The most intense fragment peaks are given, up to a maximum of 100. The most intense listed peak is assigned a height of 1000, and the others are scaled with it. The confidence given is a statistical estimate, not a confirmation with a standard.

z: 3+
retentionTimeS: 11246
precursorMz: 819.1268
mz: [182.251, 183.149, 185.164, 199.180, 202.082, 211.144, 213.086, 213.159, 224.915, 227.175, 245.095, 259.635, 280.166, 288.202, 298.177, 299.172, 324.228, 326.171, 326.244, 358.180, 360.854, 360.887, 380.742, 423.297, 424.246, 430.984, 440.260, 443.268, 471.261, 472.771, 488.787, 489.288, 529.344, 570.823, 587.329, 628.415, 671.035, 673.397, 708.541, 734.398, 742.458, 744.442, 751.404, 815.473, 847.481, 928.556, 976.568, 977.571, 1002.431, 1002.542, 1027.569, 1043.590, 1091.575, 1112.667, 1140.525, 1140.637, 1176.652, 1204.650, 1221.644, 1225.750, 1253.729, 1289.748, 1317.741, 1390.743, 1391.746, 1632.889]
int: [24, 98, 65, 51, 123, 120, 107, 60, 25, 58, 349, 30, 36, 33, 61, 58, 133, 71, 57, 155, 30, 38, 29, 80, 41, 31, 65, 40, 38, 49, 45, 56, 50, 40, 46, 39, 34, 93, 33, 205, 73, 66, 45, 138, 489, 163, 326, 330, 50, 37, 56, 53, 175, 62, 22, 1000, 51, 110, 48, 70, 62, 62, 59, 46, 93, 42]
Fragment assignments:
| m/z | ion |
|---|---|
| 288.20 | y2 |
| 529.34 | y5 |
| 628.42 | y6 |
| 742.46 | y7 |
| 440.26 | y8++ |
| 976.57 | y9 |
| 488.79 | y9++ |
| 1390.74 | y13 |
| 202.08 | b2 |
| 977.57 | y9 isotope |
Best candidate: NSSPLLVILQGLEDPHNVGAIIR
Assignment confidence: 90%
Alternatives: none in contention
Formula: C109H183N31O33
Theoretical neutral mass: 2454.3595 Da
Precursor mass error: -0.4 ppm
Matched intensity: 17%
Bond coverage: 8 of 22
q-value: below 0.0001
From protein: SpoU rRNA methylase family protein (CT1627, Q8KC03)
Organism: Chlorobaculum tepidum
Order taken from the database: N1-S2, S3-Q10, G11-D14, G19-I21, I22-R23
Likely also present: RVSPFFIPM[Oxidation]LIPDIAAGQISIR (3+, m/z 819.79): b5 587.33, y6 673.40, b6 734.40, y8 815.47, b7 847.48, y9 928.56, b9 1091.58, y11 1140.64, b10 1204.65, b11 1317.74

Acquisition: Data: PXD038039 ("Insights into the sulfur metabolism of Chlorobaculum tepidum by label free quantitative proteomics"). The sample originates from Chlorobaculum tepidum TLS. The sample: material: whole cell lysate; time: 20 hours post incubation. The proteins underwent trypsin digestion. Fragmented using HCD.